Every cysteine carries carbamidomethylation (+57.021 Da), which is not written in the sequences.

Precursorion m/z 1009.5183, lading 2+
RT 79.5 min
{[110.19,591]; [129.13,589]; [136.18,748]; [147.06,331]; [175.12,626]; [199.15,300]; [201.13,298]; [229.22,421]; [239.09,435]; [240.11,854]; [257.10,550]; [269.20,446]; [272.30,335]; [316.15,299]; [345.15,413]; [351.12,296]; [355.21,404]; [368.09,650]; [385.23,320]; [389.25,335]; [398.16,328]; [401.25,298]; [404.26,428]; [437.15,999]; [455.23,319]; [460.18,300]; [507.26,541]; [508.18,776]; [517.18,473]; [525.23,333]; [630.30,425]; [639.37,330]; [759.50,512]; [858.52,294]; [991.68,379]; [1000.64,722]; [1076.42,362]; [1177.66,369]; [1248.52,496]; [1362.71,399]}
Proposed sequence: QQQSALNATW[Dioxidation]VELLQTR
ID confidence: 0.90
Elemental formula: C86H140N26O30
Calculated mass: 2017.0229 Da
Mass error: -0.4 ppm
Intensity explained: 51%
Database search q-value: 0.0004
Measured neutral mass: 2017.022 Da
Order not fixed by the main ion series: S4-L6, Q15-T16
Identified fragments:
175.12: y1
229.22: a2
239.09: b2-H2O
240.11: b2-NH3
257.10: b2
368.09: b3-NH3
385.23: b3
404.26: y3
455.23: b4-NH3
517.18: y4
525.23: b5-H2O
630.30: y5
639.37: b6-NH3
759.50: y6
858.52: y7
1000.64: parent-H2O²⁺
1076.42: y8
1177.66: y9
1248.52: y10
1362.71: y11

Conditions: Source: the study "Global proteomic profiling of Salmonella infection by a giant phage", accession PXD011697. Organism of origin: Salmonella phage SPN3US. Recorded for this sample: material: cells; medium: M9CA medium with glucose. The sample was digested using trypsin. What were the spectra measured on? Orbitrap Fusion Lumos. The fragment scans are low resolution (about ±0.5 m/z).